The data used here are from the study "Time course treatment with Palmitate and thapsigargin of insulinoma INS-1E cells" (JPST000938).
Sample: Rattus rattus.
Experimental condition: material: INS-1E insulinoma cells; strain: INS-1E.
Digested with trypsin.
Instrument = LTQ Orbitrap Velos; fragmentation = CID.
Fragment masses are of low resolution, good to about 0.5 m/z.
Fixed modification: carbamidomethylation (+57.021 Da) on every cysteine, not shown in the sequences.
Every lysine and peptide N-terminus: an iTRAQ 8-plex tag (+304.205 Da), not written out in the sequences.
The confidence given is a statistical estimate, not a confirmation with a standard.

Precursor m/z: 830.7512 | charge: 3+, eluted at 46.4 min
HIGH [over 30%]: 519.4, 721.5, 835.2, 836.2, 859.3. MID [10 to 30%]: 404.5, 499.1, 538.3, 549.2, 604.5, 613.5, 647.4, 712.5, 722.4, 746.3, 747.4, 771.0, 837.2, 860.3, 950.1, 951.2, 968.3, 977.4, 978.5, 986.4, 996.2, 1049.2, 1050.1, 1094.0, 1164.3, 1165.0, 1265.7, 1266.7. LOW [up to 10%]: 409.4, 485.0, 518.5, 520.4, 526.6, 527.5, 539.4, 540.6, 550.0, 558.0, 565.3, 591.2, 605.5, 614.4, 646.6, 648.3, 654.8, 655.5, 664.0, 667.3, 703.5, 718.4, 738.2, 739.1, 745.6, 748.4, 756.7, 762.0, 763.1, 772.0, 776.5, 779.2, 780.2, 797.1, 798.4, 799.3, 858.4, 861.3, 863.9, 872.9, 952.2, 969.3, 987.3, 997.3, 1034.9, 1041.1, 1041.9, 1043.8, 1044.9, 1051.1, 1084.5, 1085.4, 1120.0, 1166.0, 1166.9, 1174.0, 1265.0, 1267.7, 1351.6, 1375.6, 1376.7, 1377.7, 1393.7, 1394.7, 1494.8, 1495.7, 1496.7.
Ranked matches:
1. VDQVLHTQTDVDPAEEYAR [0.99]
Mods: only the fixed ones
Elemental formula: C100[13C]7H168N29[15N]O38
Calculated monoisotopic mass: 2489.2341 Da
Mass error: -0.9 ppm
Share of listed intensity explained: 58%
Bonds covered: 14 of 18
Observed mass: 2489.232 Da
Assignments: b2 at 519.4; b2 M+1 at 520.4; y4 at 538.3; y4 M+1 at 539.4; b7++ at 549.2; b8++ at 613.5; b3 at 647.4; b3 M+1 at 648.3; b9-H2O++ at 654.8; b9++ at 664.0; y5 at 667.3; b10-H2O++ at 712.5; b10++ at 721.5; y6 at 738.2; b4 at 746.3; b4 M+1 at 747.4; b11++ at 771.0; y7 at 835.2; y7 M+1 at 836.2; b5 at 859.3; b5 M+1 at 860.3; y15++ at 872.9; y8 at 950.1; y8 M+1 at 951.2; b15++ or y17-H2O++ at 977.4; y17++ at 986.4; y18++ at 1043.8; y9 at 1049.2; y9 M+1 at 1050.1; y10 at 1164.3